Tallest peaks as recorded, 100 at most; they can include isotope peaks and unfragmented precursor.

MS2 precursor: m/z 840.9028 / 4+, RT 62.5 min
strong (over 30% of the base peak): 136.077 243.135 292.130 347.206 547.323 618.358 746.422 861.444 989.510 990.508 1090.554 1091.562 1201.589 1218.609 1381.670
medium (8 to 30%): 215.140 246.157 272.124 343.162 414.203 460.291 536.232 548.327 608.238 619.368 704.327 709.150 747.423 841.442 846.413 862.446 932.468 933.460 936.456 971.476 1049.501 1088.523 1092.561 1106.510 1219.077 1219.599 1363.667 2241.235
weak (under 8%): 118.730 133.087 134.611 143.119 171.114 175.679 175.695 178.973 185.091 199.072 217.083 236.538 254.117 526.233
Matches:
1. LETTWM(+15.99)TAVGLSEMAAEAAYQTGADQASITAR (prob. 75%)
2. LETTWMTAVGLSEM(+15.99)AAEAAYQTGADQASITAR (prob. 10%)
Localization is not certain.
Source protein: Diablo IAP-binding mitochondrial protein (DIABLO, Q9NR28) | Species: Homo sapiens
Peak annotations, taking the likeliest candidate:
y11: 1090.554
y10: 989.510
y5: 547.323
y6: 618.358
y7: 746.422
y3: 347.206
imm. Y: 136.077
y8: 861.444
y10 isotope: 990.508
y11 isotope: 1091.562
internal YQ: 292.130
y12: 1218.609
b2: 243.135
b11-H2O: 1201.589
y13: 1381.670
y8 isotope: 862.446
y2: 246.157
y4: 460.291
a2: 215.140
internal AAEA: 343.162
internal AAE: 272.124
y5 isotope: 548.327
y7 isotope: 747.423
y11 2nd isotope: 1092.561
b10: 1106.510
y13-H2O: 1363.667
b9: 1049.501
b10-H2O: 1088.523
internal AAE-H2O: 254.117
internal SE: 217.083
internal SE-H2O: 199.072
internal AV-CO: 143.119
internal AV: 171.114

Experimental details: This one is from Homo sapiens. The protein sample was treated with trypsin for digestion. Fragmentation technique: HCD.